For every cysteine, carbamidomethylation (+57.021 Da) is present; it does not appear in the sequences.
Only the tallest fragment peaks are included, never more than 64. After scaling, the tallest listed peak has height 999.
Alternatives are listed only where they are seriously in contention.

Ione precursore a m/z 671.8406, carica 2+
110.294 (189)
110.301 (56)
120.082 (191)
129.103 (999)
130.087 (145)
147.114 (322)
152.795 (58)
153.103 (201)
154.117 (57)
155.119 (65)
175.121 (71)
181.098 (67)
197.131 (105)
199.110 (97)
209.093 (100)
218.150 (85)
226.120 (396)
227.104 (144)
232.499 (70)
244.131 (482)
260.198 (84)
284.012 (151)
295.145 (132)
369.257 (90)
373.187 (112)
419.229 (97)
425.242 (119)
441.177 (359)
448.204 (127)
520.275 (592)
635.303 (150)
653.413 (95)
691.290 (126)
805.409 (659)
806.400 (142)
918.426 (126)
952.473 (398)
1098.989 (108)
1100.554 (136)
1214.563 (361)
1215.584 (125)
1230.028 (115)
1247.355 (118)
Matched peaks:
ion	m/z
y1-H2O	129.10
y8	805.41
y5	520.28
b2	244.13
y9	952.47
b2-H2O	226.12
y11	1214.56
y1	147.11
imm F	120.08
y6	635.30
y1-NH3	130.09
b2-NH3	227.10
internal-FF	295.15
b3-H2O	373.19
y4	419.23
y2	218.15
Peptide candidates:
* KDFFGLDTNSAK, 99%
Elemental formula: C60H91N15O20
Precursor mass error: +7.6 ppm
Intensity explained: 62%
Order not shown by the fragments: G5-L6, N9-S10

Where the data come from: Source organism: Homo sapiens. Proteolysis was carried out with trypsin. Fragmented by HCD.